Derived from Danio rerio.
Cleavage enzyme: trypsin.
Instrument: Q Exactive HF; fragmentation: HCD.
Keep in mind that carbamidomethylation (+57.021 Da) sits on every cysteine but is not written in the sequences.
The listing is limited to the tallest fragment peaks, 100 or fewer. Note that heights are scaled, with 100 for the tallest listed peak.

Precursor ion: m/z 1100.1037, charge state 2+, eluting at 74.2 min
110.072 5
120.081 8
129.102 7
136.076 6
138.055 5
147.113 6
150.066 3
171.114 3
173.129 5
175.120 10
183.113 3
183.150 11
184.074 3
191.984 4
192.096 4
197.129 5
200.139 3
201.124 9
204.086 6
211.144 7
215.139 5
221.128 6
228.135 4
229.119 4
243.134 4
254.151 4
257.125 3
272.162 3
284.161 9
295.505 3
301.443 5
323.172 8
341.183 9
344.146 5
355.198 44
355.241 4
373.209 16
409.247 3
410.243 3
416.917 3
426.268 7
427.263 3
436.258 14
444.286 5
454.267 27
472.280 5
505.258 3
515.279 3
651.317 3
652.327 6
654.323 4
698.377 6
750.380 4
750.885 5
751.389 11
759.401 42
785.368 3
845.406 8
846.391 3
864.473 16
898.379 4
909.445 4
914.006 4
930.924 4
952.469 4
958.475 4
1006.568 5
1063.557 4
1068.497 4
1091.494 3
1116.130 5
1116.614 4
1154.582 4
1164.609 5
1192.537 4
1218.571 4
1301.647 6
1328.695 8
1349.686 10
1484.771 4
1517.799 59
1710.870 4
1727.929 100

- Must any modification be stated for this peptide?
  None to report.

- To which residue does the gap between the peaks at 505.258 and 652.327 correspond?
  A difference of 147.069 is observed; it matches phenylalanine (F), residue mass 147.068.

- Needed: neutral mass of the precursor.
  Evaluating 2 × (m/z − 1.00728) gives 2198.193 Da.

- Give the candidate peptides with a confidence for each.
  1) ASITVPIPAGQTAQIVFQAMR: 99%

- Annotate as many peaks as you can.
  175.120 y1 | 505.258 y4 | 652.327 y5 | 751.389 y6 | 864.473 y7 | 1063.557 y9 | 1164.609 y10 | 1349.686 y12 | 1517.799 y14 | 759.401 y14²⁺ | 1727.929 y16 | 914.006 y17²⁺ | 272.162 b3 | 373.209 b4 | 472.280 b5 | 750.380 y14-H2O²⁺ | 750.885 y14-NH3²⁺ | 254.151 b3-H2O | 355.198 b4-H2O | 454.267 b5-H2O | 444.286 a5 | 173.129 int. SI-CO | 183.113 int. SI-H2O | 183.150 int. PI-CO | 197.129 int. VP | 201.124 int. SI | 211.144 int. PI | 215.139 int. IT | 257.125 int. AGQ | 436.258 int. PIPAG | 120.081 imm. F

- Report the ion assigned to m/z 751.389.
  For m/z 751.389, the assignment is y6: the last 6 residues (VFQAMR), charge 1+.

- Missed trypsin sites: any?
  The peptide contains none.

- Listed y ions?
  y1, y4, y5, y6, y7, y9, y10, y12, y14, y16 and y17.

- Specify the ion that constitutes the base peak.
  m/z: 1727.929 | Ion: y16 | Description: the last 16 residues (PIPAGQTAQIVFQAMR), charge 1+